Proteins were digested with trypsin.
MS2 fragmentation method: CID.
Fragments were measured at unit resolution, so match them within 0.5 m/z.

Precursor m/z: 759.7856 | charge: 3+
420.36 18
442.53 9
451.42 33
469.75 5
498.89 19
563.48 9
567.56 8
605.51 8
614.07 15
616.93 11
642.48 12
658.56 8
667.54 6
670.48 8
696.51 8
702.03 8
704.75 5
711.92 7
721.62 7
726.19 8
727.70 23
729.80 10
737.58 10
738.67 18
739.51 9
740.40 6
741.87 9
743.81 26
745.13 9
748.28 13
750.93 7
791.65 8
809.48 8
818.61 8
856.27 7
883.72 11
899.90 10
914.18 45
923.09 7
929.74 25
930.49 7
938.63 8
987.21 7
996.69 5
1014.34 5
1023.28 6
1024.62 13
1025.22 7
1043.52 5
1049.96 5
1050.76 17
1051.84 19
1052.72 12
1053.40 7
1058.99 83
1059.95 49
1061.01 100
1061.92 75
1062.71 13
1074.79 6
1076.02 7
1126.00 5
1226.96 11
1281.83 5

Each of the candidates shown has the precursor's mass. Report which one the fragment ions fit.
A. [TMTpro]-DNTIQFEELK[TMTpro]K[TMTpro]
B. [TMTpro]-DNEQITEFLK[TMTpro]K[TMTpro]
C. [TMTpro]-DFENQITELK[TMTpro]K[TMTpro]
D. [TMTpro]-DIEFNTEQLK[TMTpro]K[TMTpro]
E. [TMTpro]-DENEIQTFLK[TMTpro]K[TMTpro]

The peptide is [TMTpro]-DFENQITELK[TMTpro]K[TMTpro] (C). Matched b and y ions per candidate: 13 for A, 11 for B, 20 for C, 12 for D and 10 for E.

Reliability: almost certain
Peaks accounted for: 451.42: y1 | 883.72: y2 | 442.53: y2++ | 996.69: y3 | 498.89: y3++ | 563.48: y4++ | 1226.96: y5 | 614.07: y5++ | 670.48: y6++ | 791.65: y8++ | 856.27: y9++ | 929.74: y10++ | 420.36: b1 | 696.51: b3 | 938.63: b5 | 469.75: b5++ | 1281.83: b8 | 914.18: b10++